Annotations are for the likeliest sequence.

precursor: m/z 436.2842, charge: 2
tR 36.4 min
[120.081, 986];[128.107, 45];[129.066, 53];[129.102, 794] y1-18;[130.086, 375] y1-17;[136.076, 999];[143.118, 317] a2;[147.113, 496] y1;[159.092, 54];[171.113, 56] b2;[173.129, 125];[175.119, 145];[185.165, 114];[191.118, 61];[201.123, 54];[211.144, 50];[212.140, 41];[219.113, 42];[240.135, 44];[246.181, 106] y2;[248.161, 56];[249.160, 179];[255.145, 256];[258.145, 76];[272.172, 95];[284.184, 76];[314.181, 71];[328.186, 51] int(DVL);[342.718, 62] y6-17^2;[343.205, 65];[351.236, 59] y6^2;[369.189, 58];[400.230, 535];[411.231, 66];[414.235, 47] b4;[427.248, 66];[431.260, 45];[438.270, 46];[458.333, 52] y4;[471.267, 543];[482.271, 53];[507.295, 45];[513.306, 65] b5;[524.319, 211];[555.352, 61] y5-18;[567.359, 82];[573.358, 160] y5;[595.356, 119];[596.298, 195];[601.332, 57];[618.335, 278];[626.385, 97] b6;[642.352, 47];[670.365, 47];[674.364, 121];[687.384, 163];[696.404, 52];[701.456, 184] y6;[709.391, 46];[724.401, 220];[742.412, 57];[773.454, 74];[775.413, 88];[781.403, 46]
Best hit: GLKDVLVK, probability 99%
Modifications: none
Formula: C40H74N10O11
Theoretical neutral mass: 870.5539 Da
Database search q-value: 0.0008
Neutral mass: 870.554 Da
Peptide ends: one end was not made by the enzyme
Residues the ladder does not order: G1-L2

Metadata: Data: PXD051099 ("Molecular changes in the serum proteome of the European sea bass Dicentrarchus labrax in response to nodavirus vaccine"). Sample origin: Dicentrarchus labrax. The study characterises the serum proteome of European sea bass by shotgun proteomics and compares serum from fish vaccinated against red-spotted grouper nervous necrosis nodavirus (RGNNV) with serum from unvaccinated fish. Sample details: material: blood serum. The digesting enzyme was trypsin. Note that the instrument was Orbitrap Exploris 480.